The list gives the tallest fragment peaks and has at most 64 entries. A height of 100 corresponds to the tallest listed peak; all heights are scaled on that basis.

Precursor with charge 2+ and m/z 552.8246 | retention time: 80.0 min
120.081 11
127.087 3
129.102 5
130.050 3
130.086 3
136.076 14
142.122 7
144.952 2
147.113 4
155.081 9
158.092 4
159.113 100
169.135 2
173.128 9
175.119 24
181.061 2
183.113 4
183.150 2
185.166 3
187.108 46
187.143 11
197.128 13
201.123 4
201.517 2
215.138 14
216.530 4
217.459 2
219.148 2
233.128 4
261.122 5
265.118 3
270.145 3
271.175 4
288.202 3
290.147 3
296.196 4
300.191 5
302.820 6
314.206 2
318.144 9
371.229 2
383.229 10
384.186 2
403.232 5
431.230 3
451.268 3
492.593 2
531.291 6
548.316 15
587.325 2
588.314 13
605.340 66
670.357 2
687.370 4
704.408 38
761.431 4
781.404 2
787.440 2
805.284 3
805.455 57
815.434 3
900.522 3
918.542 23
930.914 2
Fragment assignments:
127.087 → internal-GP-CO
136.076 → Imm-Y
155.081 → internal-GP
158.092 → y1-NH3
159.113 → a2
173.128 → internal-TV-CO
175.119 → y1
183.113 → internal-TV-H2O
187.108 → b2
187.143 → internal-IT-CO
197.128 → internal-IT-H2O
201.123 → internal-TV
215.138 → internal-IT
233.128 → internal-PY-CO
261.122 → internal-PY
271.175 → y2-NH3
288.202 → y2
296.196 → internal-VIT-H2O
300.191 → b3
314.206 → internal-VIT
318.144 → internal-GPY
371.229 → internal-ITVG
383.229 → b4-H2O
403.232 → y7^2
431.230 → internal-GPYL
451.268 → y3
531.291 → y4-NH3
548.316 → y4
588.314 → y5-NH3
605.340 → y5
704.408 → y6
787.440 → y7-H2O
805.455 → y7
900.522 → y8-H2O
918.542 → y8
Hits: {"SVITVGPYLR": "99%"}
Mods: none
Chemical formula: C51H85N13O14
Calculated mass: 1103.6339 Da
Explained intensity: 85%
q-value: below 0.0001
From protein: DNA-directed RNA polymerase subunit beta' (rpoC, B4EYU8)
Position in protein: 353-362
Taxon: Proteus mirabilis

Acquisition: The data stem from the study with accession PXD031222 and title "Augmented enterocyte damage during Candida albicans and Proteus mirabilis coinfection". Species listed for the study: Candida albicans and Proteus mirabilis HI4320. Sample conditions: strain: HI4320; medium: KBM cell culture medium; treatment: none (unconditioned medium); time: 5 h. Protease used: trypsin. The data come from Q Exactive HF.